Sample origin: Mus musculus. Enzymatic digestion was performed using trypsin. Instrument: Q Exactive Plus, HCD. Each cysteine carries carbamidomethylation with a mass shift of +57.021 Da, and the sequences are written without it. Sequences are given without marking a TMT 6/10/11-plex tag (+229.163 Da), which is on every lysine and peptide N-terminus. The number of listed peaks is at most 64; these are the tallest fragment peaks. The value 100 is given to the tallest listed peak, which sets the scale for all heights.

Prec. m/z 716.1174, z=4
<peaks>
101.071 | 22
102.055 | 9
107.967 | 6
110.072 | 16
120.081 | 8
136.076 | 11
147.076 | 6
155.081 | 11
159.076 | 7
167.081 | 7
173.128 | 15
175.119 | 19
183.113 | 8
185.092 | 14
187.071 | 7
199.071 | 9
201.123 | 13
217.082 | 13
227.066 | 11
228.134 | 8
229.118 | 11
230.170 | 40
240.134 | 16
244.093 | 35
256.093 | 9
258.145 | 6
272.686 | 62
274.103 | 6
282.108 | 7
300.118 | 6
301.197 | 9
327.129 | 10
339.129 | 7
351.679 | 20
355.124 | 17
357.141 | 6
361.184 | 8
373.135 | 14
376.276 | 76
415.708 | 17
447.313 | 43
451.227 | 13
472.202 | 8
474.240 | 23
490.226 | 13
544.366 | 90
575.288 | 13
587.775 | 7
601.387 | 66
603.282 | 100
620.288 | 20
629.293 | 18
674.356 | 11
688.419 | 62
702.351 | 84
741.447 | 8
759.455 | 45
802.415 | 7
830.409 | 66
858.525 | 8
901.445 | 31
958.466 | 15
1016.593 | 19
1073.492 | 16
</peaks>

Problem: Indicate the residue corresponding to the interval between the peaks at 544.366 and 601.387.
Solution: Gap 57.021: glycine (G), residue mass 57.021.

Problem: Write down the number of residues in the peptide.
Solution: Its length is 24 residues.

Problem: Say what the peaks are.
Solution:
b3	603.282
y3	544.366
b4	702.351
y1	376.276
y4	601.387
b5	830.409
y3++	272.686
y5	688.419
y6	759.455
y2	447.313
cleaved tag	230.170
internal DQ	244.093
b6	901.445
b2	474.240
Imm-Q	101.071
y9	1016.593
internal EDQ-H2O	355.124
b8	1073.492
internal VGT-H2O	240.134
internal TV-CO	173.128
b7	958.466
internal EDQ	373.135
internal TV	201.123
internal DT	217.082
a3	575.288
internal GP	155.081
a4	674.356
internal EV	229.118
y4++	301.197
Imm-E	102.055
internal DT-H2O	199.071
internal GDT-H2O	256.093
y6-H2O	741.447
internal TV-H2O	183.113
internal VQ	228.134
internal DEVQ	472.202
y7	858.525
a5	802.415
internal GT	159.076
internal VGT	258.145
internal GDT	274.103

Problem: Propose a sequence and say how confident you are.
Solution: EDEVQAGDTTVEDQVGTVASGPAK
Conf.: fairly high

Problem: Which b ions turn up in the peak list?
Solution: b2, b3, b4, b5, b6, b7 and b8.